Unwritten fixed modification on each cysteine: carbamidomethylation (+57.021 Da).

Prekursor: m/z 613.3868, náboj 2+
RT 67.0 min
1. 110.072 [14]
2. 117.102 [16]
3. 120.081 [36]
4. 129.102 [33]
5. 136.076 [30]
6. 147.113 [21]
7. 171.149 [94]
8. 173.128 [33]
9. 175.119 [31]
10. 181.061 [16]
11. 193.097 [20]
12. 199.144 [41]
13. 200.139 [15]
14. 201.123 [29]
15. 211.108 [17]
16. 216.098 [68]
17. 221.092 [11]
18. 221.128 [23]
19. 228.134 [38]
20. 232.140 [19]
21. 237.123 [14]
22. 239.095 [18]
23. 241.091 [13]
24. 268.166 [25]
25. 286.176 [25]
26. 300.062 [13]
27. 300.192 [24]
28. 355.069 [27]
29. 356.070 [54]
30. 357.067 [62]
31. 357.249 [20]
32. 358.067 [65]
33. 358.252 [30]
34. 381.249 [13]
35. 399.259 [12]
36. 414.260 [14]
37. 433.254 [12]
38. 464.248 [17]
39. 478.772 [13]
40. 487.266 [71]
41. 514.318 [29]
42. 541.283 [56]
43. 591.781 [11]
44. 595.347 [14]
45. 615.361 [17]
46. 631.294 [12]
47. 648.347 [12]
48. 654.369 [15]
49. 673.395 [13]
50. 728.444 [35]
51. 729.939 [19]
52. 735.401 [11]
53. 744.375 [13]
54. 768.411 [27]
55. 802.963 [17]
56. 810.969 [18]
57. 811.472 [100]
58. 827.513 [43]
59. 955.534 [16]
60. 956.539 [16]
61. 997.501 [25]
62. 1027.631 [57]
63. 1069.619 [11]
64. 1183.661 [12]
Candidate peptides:
#1 VVSIVIKPGWK, probability 99%
PTMs: none
Monoisotopic mass: 1224.7594 Da
Cleavages seen: 7 of 10
Protein: Molecular chaperone (DnaJ superfamily) (A0A0F7SNK9)
Residues: 202-212
Precursor neutral mass: 1224.759 Da
Annotated peaks: 129.102: y1-H2O+ | 147.113: y1+ | 171.149: a2+ | 199.144: b2+ | 268.166: b3-H2O+ | 286.176: b3+ | 300.192: VSI internal | 381.249: b4-H2O+ | 399.259: b4+ | 414.260: y7++ | 487.266: y4+ | 514.318: y9++ | 615.361: y5+ | 728.444: y6+ | 827.513: y7+ | 1027.631: y9+
Further peaks fit a co-eluting peptide: SQYLRPPLINIGTHAR/3 at m/z 612.68, with 175.119: y1+ | 216.098: b2+ | 541.283: y5+ | 648.347: b5+ | 654.369: y6+ | 768.411: y7+ | 955.534: b8+

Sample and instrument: In terms of species, the sample is from Phaffia rhodozyma. The study asks how the E3 ubiquitin ligase PTR1 regulates carotenoid, sterol and lipid metabolism in the astaxanthin-producing yeast Xanthophyllomyces dendrorhous. Ubiquitinated peptides from wild-type strain CBS 6938 cells were compared with those from a PTR1-disrupted mutant. Experimental condition: strain: CBS 6938; material: cells; time: 12 h culture; extract: K-ε-GG ubiquitin remnant peptide enrichment. Peptides were generated by digestion with trypsin. The mass spectrometer used was Q Exactive HF-X, with HCD as the fragmentation method.